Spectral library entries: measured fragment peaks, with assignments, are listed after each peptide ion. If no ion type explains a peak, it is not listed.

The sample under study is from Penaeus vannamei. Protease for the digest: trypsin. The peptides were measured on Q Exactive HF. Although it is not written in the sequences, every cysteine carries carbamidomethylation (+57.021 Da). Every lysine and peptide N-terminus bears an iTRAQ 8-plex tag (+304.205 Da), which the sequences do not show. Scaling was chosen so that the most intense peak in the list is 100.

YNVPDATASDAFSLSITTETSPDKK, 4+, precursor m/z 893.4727
136.076 11 Y immonium
185.092 7 int(SP)
213.087 10 int(PD)
274.103 10 int(ASD)
284.125 10 int(PDA)
302.171 7 int(SIT)
305.210 19 intact tag
442.311 12 y2++
451.315 31 y1
468.276 11 b1
548.354 19 y4++
582.316 31 b2
591.867 12 y5++
642.391 18 y6++
653.394 9 a3
681.386 100 b3
706.918 8 y7++
757.440 17 y8++
807.959 37 y9++
864.504 15 y10++
883.609 8 y2
908.016 25 y11++
1008.078 12 y13++
1047.541 7 b7-H2O
1065.553 13 b7
1095.696 9 y4
1136.587 9 b8
1409.689 8 b11
Confidence: 0.99

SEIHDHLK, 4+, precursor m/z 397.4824
102.054 8 E immonium
110.071 100 H immonium
392.244 11 b1
443.732 8 b5++
451.314 46 y1
477.273 6 y5++
512.261 7 b6++
521.283 13 b2
564.401 9 y2
Confidence: 0.99

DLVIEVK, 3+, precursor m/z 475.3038
102.055 17 E immonium
305.209 20 intact tag
420.236 56 b1
451.315 100 y1
505.327 10 a2
533.321 61 b2
550.383 30 y2
604.393 13 a3
632.389 71 b3
661.416 8 y3-H2O
679.425 15 y3
745.474 12 b4
874.511 9 b5
Confidence: 0.98

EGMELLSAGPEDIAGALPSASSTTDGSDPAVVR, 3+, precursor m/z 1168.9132
155.081 4 int(GP)
157.097 3 int(PS-CO)
167.081 3 int(PS-H2O)
175.119 13 y1
185.092 4 int(PS)
227.102 7 int(PE)
238.119 5 int(PSA-H2O)
256.128 5 int(PSA)
274.187 9 y2
284.123 6 int(GPE)
342.129 24 int(PED)
373.256 3 y3
399.150 30 int(GPED)
434.253 13 b1
455.215 3 int(PEDI)
541.345 100 y5
583.273 5 int(PEDIAG)
622.316 6 b3
656.375 4 y6
751.359 14 b4
773.872 9 y16++
800.427 21 y8
864.443 24 b5
915.456 6 y9
977.527 45 b6
1016.503 7 y10
1046.548 11 b7-H2O
1064.559 15 b7
1117.579 22 b8-H2O
1135.596 16 b8
1192.617 19 b9
1204.584 5 y12
1291.617 7 y13
1533.741 7 b12
1546.737 38 y16
Confidence: 0.99